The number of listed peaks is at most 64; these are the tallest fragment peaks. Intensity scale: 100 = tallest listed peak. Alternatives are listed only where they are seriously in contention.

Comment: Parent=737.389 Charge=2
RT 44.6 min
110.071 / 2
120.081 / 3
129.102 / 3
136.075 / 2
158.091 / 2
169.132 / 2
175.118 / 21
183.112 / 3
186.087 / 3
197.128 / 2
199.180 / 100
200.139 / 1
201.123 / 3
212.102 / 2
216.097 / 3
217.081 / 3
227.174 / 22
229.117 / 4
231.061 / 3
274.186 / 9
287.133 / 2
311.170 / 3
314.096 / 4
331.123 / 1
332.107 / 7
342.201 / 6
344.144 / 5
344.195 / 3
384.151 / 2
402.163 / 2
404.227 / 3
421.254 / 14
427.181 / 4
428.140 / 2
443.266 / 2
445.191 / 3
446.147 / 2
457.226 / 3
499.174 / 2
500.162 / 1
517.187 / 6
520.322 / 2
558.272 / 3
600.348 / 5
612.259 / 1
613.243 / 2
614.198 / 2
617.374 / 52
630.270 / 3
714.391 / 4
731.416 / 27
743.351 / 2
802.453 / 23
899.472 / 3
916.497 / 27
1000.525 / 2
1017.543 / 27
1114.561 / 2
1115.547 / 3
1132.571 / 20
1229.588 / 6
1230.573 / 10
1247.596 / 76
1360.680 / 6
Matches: {"IIDDTNANPVFVR": 0.99}
Chemical formula: C65H104N18O21; Calculated monoisotopic mass: 1472.7623 Da; Intensity explained: 94%; From protein: Plant heme peroxidase family profile domain-containing protein (PTTT1_LOCUS40768, A0A8J9TAI0); Neutral mass: 1472.763 Da; Stretches of unproven order: none
Assigned peaks: 199.180 (a2) | 1247.596 (y11) | 617.374 (y5) | 731.416 (y6) | 1017.543 (y9) | 916.497 (y8) | 802.453 (y7) | 227.174 (b2) | 175.118 (y1) | 1132.571 (y10) | 421.254 (y3) | 1230.573 (y11-NH3) | 274.186 (y2) | 332.107 (int DDT) | 342.201 (b3) | 1229.588 (y11-H2O) | 1360.680 (y12) | 600.348 (y5-NH3) | 344.144 (int IDD) | 314.096 (int DDT-H2O) | 714.391 (y6-NH3) | 229.117 (int ID) | 120.081 (immonium F) | 404.227 (y3-NH3) | 445.191 (int IDDT) | 1115.547 (y10-NH3) | 457.226 (b4) | 344.195 (int PVF) | 311.170 (int NPV) | 231.061 (int DD) | 216.097 (int TN) | 217.081 (int DT) | 899.472 (y8-NH3) | 186.087 (int NA) | 201.123 (int ID-CO) | 558.272 (b5) | 520.322 (y4) | 212.102 (int NP) | 197.128 (int PV) | 287.133 (int TNA) | 743.351 (b7) | 1000.525 (y9-NH3) | 169.132 (int PV-CO) | 1114.561 (y10-H2O) | 446.147 (int DDTN) | 402.163 (int DTNA) | 443.266 (int PVFV) | 158.091 (y1-NH3) | 331.123 (int DTN)

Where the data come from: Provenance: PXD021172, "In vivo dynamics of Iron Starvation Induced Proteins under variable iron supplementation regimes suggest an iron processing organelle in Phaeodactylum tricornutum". Organism(s): Phaeodactylum tricornutum. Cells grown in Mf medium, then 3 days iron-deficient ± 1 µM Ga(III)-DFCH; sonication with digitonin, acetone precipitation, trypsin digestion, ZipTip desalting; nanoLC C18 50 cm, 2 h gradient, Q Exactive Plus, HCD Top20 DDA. The sample: material: cells. The proteins underwent trypsin digestion. Instrument = Q Exactive Plus.